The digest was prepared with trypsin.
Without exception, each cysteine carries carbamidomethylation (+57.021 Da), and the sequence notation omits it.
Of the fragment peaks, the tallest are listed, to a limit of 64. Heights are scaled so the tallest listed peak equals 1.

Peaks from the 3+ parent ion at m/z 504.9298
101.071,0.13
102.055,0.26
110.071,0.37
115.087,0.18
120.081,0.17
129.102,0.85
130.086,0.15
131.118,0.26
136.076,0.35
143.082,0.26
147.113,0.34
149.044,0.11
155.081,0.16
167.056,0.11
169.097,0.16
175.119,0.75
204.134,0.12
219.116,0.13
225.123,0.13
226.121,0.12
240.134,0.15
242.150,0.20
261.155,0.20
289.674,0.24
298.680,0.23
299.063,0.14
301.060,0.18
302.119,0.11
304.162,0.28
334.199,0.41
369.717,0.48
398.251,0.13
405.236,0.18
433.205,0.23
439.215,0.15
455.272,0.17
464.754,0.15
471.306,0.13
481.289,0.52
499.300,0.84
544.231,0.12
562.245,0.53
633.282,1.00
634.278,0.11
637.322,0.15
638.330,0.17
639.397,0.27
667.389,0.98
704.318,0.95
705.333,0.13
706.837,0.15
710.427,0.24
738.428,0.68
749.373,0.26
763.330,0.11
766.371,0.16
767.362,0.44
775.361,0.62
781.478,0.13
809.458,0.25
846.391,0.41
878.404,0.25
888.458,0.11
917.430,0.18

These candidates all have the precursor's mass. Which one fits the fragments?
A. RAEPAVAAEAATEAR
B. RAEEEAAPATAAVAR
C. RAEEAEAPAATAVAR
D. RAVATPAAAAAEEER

It is D, RAVATPAAAAAEEER. Matching the b and y ions to the spectrum gives 1 for A, 1 for B, 1 for C and 18 for D.

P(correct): 0.99
Peaks accounted for:
| m/z | ion |
|---|---|
| 633.282 | y5 |
| 667.389 | b7 |
| 704.318 | y6 |
| 499.300 | b5 |
| 175.119 | y1 |
| 738.428 | b8 |
| 775.361 | y7 |
| 562.245 | y4 |
| 481.289 | b5-H2O |
| 369.717 | b8++ |
| 846.391 | y8 |
| 334.199 | b7++ |
| 304.162 | y2 |
| 639.397 | a7 |
| 143.082 | int(AA) |
| 102.055 | immonium E |
| 809.458 | b9 |
| 289.674 | b6-H2O++ |
| 710.427 | a8 |
| 298.680 | b6++ |
| 433.205 | y3 |
| 242.150 | int(AVA) |
| 115.087 | int(AA-CO) |
| 917.430 | y9 |
| 405.236 | b9++ |
| 169.097 | int(PA) |
| 240.134 | int(PAA) |
| 398.251 | b4 |
| 471.306 | a5 |
| 544.231 | y4-H2O |